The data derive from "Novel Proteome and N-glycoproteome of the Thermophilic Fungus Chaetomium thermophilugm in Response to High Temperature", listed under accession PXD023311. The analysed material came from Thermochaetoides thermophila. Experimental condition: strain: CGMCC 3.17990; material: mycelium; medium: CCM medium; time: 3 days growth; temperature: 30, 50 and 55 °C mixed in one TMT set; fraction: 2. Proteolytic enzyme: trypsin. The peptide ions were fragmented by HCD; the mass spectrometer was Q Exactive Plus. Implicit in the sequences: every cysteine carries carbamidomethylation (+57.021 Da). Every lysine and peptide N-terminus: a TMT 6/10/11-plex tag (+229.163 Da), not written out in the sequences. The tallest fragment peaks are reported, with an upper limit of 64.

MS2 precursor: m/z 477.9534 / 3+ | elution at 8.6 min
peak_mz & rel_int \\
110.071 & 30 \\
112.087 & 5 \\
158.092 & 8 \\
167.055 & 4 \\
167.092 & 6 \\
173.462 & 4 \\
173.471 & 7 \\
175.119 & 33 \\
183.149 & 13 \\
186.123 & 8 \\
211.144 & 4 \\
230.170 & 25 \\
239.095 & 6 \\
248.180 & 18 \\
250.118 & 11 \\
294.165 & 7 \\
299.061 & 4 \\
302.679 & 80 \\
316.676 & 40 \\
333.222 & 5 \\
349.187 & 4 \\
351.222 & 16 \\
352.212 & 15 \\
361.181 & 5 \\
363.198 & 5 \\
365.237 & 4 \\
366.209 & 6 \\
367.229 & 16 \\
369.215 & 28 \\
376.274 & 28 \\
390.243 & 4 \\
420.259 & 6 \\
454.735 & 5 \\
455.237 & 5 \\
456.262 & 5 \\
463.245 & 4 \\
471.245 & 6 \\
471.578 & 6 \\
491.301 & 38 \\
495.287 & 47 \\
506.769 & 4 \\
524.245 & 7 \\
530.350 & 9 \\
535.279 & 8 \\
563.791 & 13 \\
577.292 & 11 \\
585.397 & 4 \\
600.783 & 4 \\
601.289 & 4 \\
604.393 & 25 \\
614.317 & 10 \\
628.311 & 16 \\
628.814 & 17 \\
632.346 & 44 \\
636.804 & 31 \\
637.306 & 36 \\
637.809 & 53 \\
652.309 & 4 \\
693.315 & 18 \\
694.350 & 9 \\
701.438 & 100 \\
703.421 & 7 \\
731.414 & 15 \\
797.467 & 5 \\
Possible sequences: {"HQHVPLDK": "99%"}
Modified residues: only the fixed ones
Molecular formula: C59[13C]8H108N16[15N]2O16
Error: -1.1 ppm
Share of listed intensity explained: 40%
Backbone bonds with an ion: 6 of 7
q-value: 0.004
Neutral mass: 1430.838 Da
Cleavage: one end was not made by the enzyme
Assigned peaks:
y1+	376.274
y2+	491.301
y4+	701.438
y4++	351.222
b1+	367.229
b2+	495.287
b3+	632.346
b3++	316.676
b4+	731.414
b4++	366.209
a4+	703.421
imm(H)	110.071
whole tag	230.170